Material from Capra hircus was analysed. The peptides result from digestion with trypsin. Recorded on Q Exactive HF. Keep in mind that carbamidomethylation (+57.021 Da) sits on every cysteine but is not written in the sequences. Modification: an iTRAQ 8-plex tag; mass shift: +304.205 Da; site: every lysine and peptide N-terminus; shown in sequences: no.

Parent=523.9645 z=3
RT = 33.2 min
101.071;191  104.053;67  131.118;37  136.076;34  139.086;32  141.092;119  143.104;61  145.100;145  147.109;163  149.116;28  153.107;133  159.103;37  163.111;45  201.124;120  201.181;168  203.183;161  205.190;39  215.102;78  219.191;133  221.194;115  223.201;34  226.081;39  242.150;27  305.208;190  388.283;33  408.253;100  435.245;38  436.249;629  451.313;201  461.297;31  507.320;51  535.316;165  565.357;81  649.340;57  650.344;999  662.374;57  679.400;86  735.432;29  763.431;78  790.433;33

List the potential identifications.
{"MVDLQNNK": "high, 99%"}

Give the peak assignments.
451.313 y1, 565.357 y2, 679.400 y3, 436.249 b1, 535.316 b2, 650.344 b3, 763.431 b4, 662.374 y3-17, 790.433 y4-17, 408.253 a1, 507.320 a2, 735.432 a4, 215.102 VD internal, 242.150 LQ internal, 101.071 imm Q, 104.053 imm M, 305.208 cleaved tag

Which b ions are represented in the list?
b1, b2, b3 and b4.

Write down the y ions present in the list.
y1, y2 and y3.

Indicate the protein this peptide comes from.
Asporin (ASPN, A0A452ESI2), residues 96 to 103 (other genes whose proteins hold it: 1).

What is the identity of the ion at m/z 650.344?
m/z 650.344: b3, the first 3 residues (MVD), charge 1+.